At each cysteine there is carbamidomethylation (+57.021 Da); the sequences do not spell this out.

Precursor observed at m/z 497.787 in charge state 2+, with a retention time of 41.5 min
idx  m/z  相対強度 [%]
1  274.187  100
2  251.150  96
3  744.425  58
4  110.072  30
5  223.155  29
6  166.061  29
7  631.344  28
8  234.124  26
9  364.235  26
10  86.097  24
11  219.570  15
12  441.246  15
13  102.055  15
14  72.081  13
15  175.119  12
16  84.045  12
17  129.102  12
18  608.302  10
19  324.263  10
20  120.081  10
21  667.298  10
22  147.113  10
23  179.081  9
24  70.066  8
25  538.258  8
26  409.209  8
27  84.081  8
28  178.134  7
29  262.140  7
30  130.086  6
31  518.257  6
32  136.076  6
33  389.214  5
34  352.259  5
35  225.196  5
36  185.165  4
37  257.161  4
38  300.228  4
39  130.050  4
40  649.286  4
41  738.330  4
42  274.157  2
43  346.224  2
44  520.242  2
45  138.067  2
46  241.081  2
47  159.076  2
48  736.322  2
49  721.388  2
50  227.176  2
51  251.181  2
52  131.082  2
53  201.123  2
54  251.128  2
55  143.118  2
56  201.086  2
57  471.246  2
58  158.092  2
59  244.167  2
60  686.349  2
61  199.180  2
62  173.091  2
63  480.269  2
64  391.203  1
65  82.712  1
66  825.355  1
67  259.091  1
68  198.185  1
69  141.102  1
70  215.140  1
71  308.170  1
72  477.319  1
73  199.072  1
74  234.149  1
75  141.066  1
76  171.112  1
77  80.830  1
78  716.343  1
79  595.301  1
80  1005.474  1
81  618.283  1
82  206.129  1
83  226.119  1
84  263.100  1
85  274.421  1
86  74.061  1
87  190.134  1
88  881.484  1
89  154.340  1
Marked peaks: 274.187 [y2] | 251.150 [b2] | 744.425 [y6] | 110.072 [imm. H] | 223.155 [a2] | 631.344 [y5] | 364.235 [b3] | 86.097 [imm. L/I] | 441.246 [y7(2+)] | 102.055 [imm. E] | 72.081 [imm. V] | 175.119 [y1] | 84.045 [imm. E-H2O] | 518.257 [y4] | 389.214 [y3] | 257.161 [y2-NH3] | 346.224 [b3-H2O] | 721.388 [b6] | 227.176 [int(LI)] | 471.246 [int(LIED)] | 158.092 [y1-NH3] | 199.180 [int(LI-CO)] | 477.319 [b4] | 881.484 [y7]
Best match: LHLIEDVR (99%)
Modifications: none
Chemical formula: C44H75N13O13
Theoretical neutral mass: 993.5607 Da
Intensity explained: 63%
Cleavages seen: 7 of 7
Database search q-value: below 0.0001
Protein match: Presequence protease, mitochondrial (CG3107, Q9V9E3)
Protein positions: 674-681
Species: Drosophila melanogaster
Measured neutral mass: 993.559 Da
Residues whose order the peaks leave open: none

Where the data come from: The biological source of the sample is Drosophila melanogaster. Sample conditions: material: flight muscle. Proteins were proteolysed with trypsin. Spectra were recorded on Q Exactive HF using HCD fragmentation.